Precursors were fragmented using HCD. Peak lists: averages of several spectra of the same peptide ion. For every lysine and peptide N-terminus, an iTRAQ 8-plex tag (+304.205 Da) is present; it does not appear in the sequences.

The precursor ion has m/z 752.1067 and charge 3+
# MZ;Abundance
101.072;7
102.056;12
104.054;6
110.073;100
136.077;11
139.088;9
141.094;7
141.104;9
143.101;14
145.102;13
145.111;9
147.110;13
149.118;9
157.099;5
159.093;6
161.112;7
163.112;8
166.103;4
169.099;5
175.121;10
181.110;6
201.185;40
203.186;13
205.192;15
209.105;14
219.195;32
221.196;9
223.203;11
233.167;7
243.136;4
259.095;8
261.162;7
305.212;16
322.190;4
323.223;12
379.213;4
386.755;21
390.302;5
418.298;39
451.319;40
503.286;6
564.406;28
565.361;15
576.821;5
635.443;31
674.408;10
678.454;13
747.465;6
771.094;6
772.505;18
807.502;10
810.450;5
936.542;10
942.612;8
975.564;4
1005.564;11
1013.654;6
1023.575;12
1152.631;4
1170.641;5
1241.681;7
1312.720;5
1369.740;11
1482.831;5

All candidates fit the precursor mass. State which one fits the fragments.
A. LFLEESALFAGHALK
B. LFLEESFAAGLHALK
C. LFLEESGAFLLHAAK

LFLEESFAAGLHALK (B). Matched b and y ion counts: 13 for A, 18 for B and 7 for C.

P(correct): 99%
Ion assignments: imm(E) (102.056), imm(H) (110.073), HA-28 internal (181.110), HA internal (209.105), FL-28 internal (233.167), LE internal (243.136), EE internal (259.095), FL internal (261.162), whole tag (305.212), LHA internal (322.190), AGLH internal (379.213), y4^2 (386.755), a1 (390.302), b1 (418.298), y1 (451.319), y2 (564.406), y3 (635.443), b3 (678.454), y4 (772.505), b4 (807.502), b12^2 (810.450), b5 (936.542), y6 (942.612), b6-18 (1005.564), y7 (1013.654), b6 (1023.575), b7-18 (1152.631), b7 (1170.641), b8 (1241.681), b9 (1312.720), b10 (1369.740), b11 (1482.831)